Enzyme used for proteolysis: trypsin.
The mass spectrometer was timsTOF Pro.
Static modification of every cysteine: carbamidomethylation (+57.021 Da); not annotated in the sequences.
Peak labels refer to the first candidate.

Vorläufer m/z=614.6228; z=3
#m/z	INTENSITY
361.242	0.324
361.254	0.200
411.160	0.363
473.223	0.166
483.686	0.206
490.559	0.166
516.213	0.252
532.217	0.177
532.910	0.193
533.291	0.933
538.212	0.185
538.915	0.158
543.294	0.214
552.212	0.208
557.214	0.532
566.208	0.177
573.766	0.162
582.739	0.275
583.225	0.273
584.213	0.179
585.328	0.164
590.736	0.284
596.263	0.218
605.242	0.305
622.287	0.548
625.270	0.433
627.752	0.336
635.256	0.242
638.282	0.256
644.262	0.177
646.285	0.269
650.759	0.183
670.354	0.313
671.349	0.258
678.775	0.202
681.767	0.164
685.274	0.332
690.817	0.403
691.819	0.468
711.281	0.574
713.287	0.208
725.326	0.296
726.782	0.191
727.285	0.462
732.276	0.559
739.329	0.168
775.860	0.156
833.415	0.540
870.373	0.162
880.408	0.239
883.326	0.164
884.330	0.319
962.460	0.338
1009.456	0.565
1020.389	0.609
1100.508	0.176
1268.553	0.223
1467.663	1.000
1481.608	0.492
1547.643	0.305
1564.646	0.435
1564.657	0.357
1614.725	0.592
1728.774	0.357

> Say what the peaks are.
361.242 y3+
533.291 y5+
670.354 y6+
833.415 y7+
962.460 y8+
622.287 y11++
690.817 y12++
1467.663 y13+
1614.725 y14+
538.915 y14+++
1728.774 y15+
880.408 b8+
1009.456 b9+
1481.608 b13+
473.223 y8-NH3++
725.326 b7-H2O+
646.285 b11-H2O++
1564.657 b14-H2O+
411.160 internal-GSHE

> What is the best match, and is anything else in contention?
{"LNFSHGSHEYHGDTIK": "99%"}